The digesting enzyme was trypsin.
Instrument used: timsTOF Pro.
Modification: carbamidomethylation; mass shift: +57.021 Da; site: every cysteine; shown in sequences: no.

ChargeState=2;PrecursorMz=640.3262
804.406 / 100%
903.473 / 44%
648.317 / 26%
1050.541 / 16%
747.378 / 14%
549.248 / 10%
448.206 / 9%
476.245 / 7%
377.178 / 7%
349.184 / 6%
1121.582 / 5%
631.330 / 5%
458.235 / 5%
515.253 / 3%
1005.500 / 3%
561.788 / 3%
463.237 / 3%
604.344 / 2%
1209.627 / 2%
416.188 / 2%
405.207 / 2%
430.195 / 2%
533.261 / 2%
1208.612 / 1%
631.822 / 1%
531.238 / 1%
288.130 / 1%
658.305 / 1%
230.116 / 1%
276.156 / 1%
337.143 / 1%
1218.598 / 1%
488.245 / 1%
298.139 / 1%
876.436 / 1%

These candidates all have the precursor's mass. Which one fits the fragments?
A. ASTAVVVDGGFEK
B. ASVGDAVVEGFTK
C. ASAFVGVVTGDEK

Answer: C

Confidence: almost certain, 99%
Peak annotations: 804.406 y8; 903.473 y9; 648.317 y6; 1050.541 y10; 747.378 y7; 549.248 y5; 448.206 y4; 476.245 b5; 377.178 b4; 349.184 a4; 1121.582 y11; 631.330 p-H2O^2; 458.235 b5-H2O; 515.253 b6-H2O; 430.195 y4-H2O; 1208.612 y12; 631.822 p-NH3^2; 531.238 y5-H2O; 230.116 b3; 276.156 y2